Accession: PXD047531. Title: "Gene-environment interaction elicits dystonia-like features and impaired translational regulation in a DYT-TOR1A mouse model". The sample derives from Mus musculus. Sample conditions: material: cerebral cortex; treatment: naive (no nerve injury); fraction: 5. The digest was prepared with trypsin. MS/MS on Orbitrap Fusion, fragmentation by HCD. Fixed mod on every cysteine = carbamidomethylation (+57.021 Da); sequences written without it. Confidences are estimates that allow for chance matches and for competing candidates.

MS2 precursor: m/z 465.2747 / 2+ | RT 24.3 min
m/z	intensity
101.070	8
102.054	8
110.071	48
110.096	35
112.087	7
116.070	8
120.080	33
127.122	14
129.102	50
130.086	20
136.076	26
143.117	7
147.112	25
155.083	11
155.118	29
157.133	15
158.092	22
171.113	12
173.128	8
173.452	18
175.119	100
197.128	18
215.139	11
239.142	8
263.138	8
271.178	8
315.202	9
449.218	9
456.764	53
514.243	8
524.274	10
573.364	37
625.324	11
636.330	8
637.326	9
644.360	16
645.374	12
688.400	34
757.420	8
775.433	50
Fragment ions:
y1 +R	175.119
y5	573.364
y6 +D	688.400
y7 +S	775.433
b1 +(+26)-K	155.118
y1-NH3	158.092
y2-NH3	271.178
y7-H2O	757.420
b5-NH3	524.274
b6-NH3	625.324
a1	127.122
precursor-NH3 2+	456.764
internal LT-H2O	197.128
internal LT	215.139
immonium R-NH3	112.087
Top candidate: (+26)-KSDALTLR - probable
Modified residues: an acetaldehyde adduct on the N-terminus
Calculated mass: 928.5342 Da
Error: +0.7 ppm
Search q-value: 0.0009
Protein match: V-type proton ATPase subunit D (Atp6v1d, P57746)
Location: 36-43
Organism: Mus musculus
Observed mass: 928.535 Da
Order not fixed by the main ion series: A4-L7